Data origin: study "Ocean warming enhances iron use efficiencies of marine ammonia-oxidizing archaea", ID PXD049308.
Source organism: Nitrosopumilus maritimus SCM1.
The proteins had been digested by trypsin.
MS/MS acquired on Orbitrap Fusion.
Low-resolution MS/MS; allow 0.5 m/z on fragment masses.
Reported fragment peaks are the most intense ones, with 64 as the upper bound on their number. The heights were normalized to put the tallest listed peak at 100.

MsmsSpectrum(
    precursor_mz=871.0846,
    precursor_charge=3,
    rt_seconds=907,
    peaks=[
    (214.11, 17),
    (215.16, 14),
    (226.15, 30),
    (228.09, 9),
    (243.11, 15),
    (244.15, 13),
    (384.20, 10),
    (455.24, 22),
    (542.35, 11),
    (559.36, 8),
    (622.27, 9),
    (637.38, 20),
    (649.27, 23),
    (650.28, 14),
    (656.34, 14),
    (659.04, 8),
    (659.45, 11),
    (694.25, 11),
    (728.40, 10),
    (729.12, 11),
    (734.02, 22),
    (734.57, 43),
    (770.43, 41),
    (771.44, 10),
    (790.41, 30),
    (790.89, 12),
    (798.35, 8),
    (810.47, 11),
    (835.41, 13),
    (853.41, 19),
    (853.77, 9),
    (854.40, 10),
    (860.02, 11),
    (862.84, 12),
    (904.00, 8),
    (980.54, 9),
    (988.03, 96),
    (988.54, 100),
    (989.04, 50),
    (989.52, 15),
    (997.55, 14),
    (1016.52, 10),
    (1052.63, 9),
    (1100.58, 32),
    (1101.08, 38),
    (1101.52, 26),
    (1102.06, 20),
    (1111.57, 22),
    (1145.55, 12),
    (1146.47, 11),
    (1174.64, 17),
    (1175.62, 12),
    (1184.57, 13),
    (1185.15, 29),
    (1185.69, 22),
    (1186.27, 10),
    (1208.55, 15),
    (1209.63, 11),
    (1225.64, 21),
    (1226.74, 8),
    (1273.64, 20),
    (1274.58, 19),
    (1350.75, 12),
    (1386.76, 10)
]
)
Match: VNVSNHFM[Oxidation]AEQINNQVNNSPNPK
Probability correct: 98%
Modifications: oxidation on M8; Molecular formula: C109H171N35O38S; Calculated monoisotopic mass: 2610.2245 Da; Explained intensity: 41%; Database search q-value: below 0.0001; Protein match: MIP18 family-like domain-containing protein (Nmar_0262, A9A330); Position in protein: 93-115; Protein's organism: Nitrosopumilus maritimus
Annotated peaks: 214.11 [b2], 226.15 [y2-H2O], 244.15 [y2], 455.24 [y4], 542.35 [y5], 637.38 [b11^2+], 656.34 [y6], 734.02 [y13^2+], 770.43 [y7], 771.44 [y7 M+1], 798.35 [b7 or y14^2+], 980.54 [y9-NH3], 988.54 [a9], 997.55 [y9], 1016.52 [b9], 1111.57 [y10], 1145.55 [b10], 1146.47 [b10 M+1], 1184.57 [b21^2+], 1208.55 [y11-NH3], 1209.63 [y11-NH3 M+1], 1225.64 [y11], 1226.74 [y11 M+1], 1273.64 [b11], 1274.58 [b11 M+1], 1386.76 [b12]